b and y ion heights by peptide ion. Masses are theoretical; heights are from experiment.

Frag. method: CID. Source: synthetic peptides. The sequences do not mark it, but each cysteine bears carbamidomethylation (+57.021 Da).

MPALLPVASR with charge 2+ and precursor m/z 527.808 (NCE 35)
175.119 90 y1
229.101 80 b2
262.151 20 y2
265.158 30 y5++
300.138 240 b3
321.700 30 y6++
333.188 40 y3
413.222 430 b4
413.761 100 y8++
432.257 80 y4
462.287 999 y9++
623.359 20 b6
642.393 769 y6
722.427 20 b7
755.477 240 y7
793.464 10 b8
826.515 350 y8
880.496 30 b9
923.567 180 y9

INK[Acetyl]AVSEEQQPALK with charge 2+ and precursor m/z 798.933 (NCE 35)
260.197 30 y2
331.234 20 y3
398.240 180 b3
428.287 769 y4
469.277 120 b4
521.264 10 b9++
556.345 130 y5
568.345 340 b5
655.377 40 b6
669.338 10 b12++
684.404 140 y6
685.370 190 y12++
742.391 30 y13++
784.420 70 b7
813.446 220 y7
913.463 70 b8
942.489 200 y8
1029.521 999 y9
1041.521 130 b9
1128.589 360 y10
1169.580 589 b10
1199.627 250 y11
1266.632 10 b11
1337.670 50 b12
1369.732 30 y12
1450.754 150 b13

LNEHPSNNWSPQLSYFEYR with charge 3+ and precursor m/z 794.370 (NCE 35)
338.182 70 y2
339.664 30 b6++
467.225 40 y3
494.236 40 b4
546.747 110 b9++
553.269 20 y8++
590.263 310 b10++
591.289 20 b5
601.796 999 y9++
614.293 160 y4
638.789 30 b11++
645.312 150 y10++
702.818 130 b12++
738.351 20 y11++
759.360 340 b13++
777.357 210 y5
864.389 440 y6
884.408 80 b15++
906.406 50 b8
944.437 100 y15++
957.942 60 b16++
977.473 220 y7
1012.966 20 y16++
1022.463 80 b17++
1092.486 150 b9
1103.995 40 b18++
1105.531 70 y8
1179.518 569 b10
1202.584 579 y9
1289.616 100 y10

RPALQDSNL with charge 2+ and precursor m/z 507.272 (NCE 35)
246.145 187 y2
254.161 187 b2
325.198 62 b3
333.177 94 y3
384.704 125 b7++
438.282 312 b4
441.725 999 b8++
448.204 187 y4
566.341 437 b5
576.262 156 y5
681.368 219 b6
689.346 62 y6
760.384 62 y7
768.400 500 b7
882.443 500 b8

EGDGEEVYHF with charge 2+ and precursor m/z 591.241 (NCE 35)
187.071 70 b2
302.098 100 b3
303.145 180 y2
412.185 10 y6++
440.695 20 y7++
466.208 999 y3
488.162 70 b5
498.209 70 y8++
508.701 90 b9++
526.720 30 y9++
565.277 629 y4
617.205 20 b6
694.320 739 y5
716.273 80 b7
823.362 90 y6
879.337 30 b8
880.384 70 y7

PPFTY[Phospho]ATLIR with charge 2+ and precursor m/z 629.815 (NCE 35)
195.113 10 b2
288.203 90 y2
342.181 40 b3
401.287 80 y3
443.229 20 b4
459.228 40 y7++
502.335 50 y4
532.762 230 y8++
573.372 100 y5
581.289 999 y9++
686.259 20 b5
757.296 30 b6
816.402 140 y6
858.343 30 b7
917.449 290 y7
971.427 70 b8
1064.518 150 y8
1084.511 100 b9
1161.570 120 y9

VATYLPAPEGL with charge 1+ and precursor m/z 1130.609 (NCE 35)
415.219 240 y4
486.256 20 y5
548.308 50 b5
583.309 999 y6
645.361 20 b6
696.393 160 y7
716.398 300 b7
859.456 50 y8
942.493 110 b9
960.504 60 y9
999.515 70 b10

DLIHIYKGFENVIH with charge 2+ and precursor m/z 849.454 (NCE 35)
269.161 110 y2
342.202 30 b3
368.229 20 y3
470.766 10 b8++
479.261 490 b4
482.272 110 y4
544.300 20 b9++
592.345 649 b5
608.822 30 b10++
610.327 40 y10++
611.315 70 y5
665.843 80 b11++
678.857 759 y11++
715.377 290 b12++
735.399 270 y12++
755.409 440 b6
758.383 270 y6
771.919 230 b13++
791.941 420 y13++
815.405 639 y7
883.504 210 b7
940.525 80 b8
943.500 300 y8
1087.594 110 b9
1106.563 969 y9
1216.636 200 b10
1219.647 400 y10
1330.679 80 b11
1356.706 140 y11
1429.747 410 b12
1542.832 999 b13

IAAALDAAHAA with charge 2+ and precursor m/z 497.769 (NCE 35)
161.092 20 y2
185.128 290 b2
256.166 260 b3
298.151 260 y3
327.203 340 b4
334.672 20 y7++
369.188 230 y4
370.190 70 y8++
405.709 150 y9++
417.727 120 b9++
440.287 579 b5
441.227 160 y10++
453.246 460 b10++
555.252 899 y6
626.351 130 b7
668.336 719 y7
697.388 130 b8
739.373 370 y8
810.410 999 y9
834.447 100 b9
881.448 140 y10
905.484 20 b10

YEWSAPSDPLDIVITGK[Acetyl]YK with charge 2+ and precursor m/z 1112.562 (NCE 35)
479.193 30 b3
480.282 20 y3
537.303 50 y4
566.225 30 b4
637.262 130 b5
638.351 140 y5
751.435 110 y6
829.954 70 y15++
850.503 100 y7
936.373 50 b8
957.978 10 b17++
963.587 60 y8
966.509 220 y17++
1078.614 40 y9
1261.537 30 b11
1288.751 250 y11
1374.621 40 b12
1403.778 40 y12
1473.690 40 b13
1490.810 30 y13
1586.774 40 b14
1587.863 999 y14
1658.900 60 y15
1687.821 10 b15
1745.932 50 y16

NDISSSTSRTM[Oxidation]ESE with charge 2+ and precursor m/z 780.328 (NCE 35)
230.077 50 b2
235.092 50 y2
343.161 350 b3
364.135 90 y3
430.193 180 b4
511.170 160 y4
517.225 40 b5
522.219 10 y9++
525.247 20 b10++
598.764 80 b11++
604.257 40 b6
609.251 70 y11++
612.218 470 y5
663.286 559 b12++
665.793 500 y12++
705.305 70 b7
706.802 999 b13++
723.307 100 y13++
768.319 160 y6
792.337 20 b8
855.351 390 y7
948.438 729 b9
956.399 360 y8
1043.431 380 y9
1049.486 370 b10
1130.463 420 y10
1196.521 450 b11
1217.495 949 y11
1325.564 320 b12
1330.579 50 y12

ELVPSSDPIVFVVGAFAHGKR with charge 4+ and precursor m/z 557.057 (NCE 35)
243.134 30 b2
342.202 30 b3
396.893 10 y11+++
422.233 50 y8++
429.916 30 y12+++
471.767 230 y9++
497.294 30 y4
499.961 50 y14+++
521.301 40 y10++
538.303 10 y15+++
594.835 40 y11++
596.325 20 y17+++
628.676 999 y18+++
644.370 70 y12++
661.699 60 y19+++
728.346 10 b7
749.438 30 y14++

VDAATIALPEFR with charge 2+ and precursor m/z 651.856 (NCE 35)
215.103 10 b2
286.140 30 b3
322.187 40 y2
357.177 70 b4
423.248 20 y7++
451.230 20 y3
458.225 60 b5
473.771 10 y8++
509.290 20 y9++
544.809 30 y10++
548.283 999 y4
571.309 300 b6
602.322 10 y11++
642.346 170 b7
661.367 470 y5
732.404 769 y6
755.430 390 b8
845.488 200 y7
946.536 400 y8
981.525 20 b10
1017.573 30 y9
1088.610 20 y10
1128.594 20 b11

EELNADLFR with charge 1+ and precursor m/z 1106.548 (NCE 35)
322.187 20 y2
435.271 659 y3
550.298 50 y4
557.257 10 b5
621.336 60 y5
672.284 40 b6
735.378 50 y6
785.368 50 b7
848.462 999 y7
932.436 30 b8
977.505 500 y8